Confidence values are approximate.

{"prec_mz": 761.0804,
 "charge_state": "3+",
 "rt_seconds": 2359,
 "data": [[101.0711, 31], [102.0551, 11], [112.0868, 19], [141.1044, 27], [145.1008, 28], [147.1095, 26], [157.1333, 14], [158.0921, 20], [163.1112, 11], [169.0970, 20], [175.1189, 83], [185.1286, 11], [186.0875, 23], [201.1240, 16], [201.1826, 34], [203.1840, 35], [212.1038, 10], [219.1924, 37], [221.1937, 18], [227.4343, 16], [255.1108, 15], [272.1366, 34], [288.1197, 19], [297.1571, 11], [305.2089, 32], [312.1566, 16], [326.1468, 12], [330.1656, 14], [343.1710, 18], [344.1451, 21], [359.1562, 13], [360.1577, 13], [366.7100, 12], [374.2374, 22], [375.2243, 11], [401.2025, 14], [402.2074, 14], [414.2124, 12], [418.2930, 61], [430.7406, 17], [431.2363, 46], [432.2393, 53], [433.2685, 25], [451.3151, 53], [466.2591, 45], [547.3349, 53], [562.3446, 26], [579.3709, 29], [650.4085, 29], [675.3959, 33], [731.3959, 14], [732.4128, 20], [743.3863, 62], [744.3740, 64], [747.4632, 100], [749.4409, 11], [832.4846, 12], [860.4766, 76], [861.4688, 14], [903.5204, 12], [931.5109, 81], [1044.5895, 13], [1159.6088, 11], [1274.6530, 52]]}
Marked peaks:
y1 +K[+304.2054]	451.3151
y2 +Q	579.3709
y3 +A	650.4085
y4 +P	747.4632
y4++	374.2374
b1 +[+304.2054]-L	418.2930
b2 +E	547.3349
b3 +Q	675.3959
b4 +G	732.4128
b5 +Q	860.4766
b6 +A	931.5109
b7 +I	1044.5895
b8 +D	1159.6088
b9 +D	1274.6530
y2-NH3	562.3446
internal-IDD	344.1451
Q immonium	101.0711
E immonium	102.0551
whole tag	305.2089
Proposed peptide: [+304.2054]-LEQGQAIDDLM[+15.9949]PAQK[+304.2054]
Posterior probability: 0.99
Other possibilities: none
Modified residues: an iTRAQ 8-plex tag on the N-terminus, oxidation on M11 and an iTRAQ 8-plex tag on K15
Elemental formula: C84[13C]14H165N25[15N]2O32S
Mass error: -2.2 ppm
Intensity explained: 42%
Protein match: Creatine kinase B-type (CKB, A0A452F2L8)
Residues: 367-381

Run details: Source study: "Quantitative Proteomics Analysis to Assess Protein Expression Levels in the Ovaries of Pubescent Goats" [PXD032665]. The biological source of the sample is Capra hircus. Protein digestion was performed with trypsin. Measured on Q Exactive HF.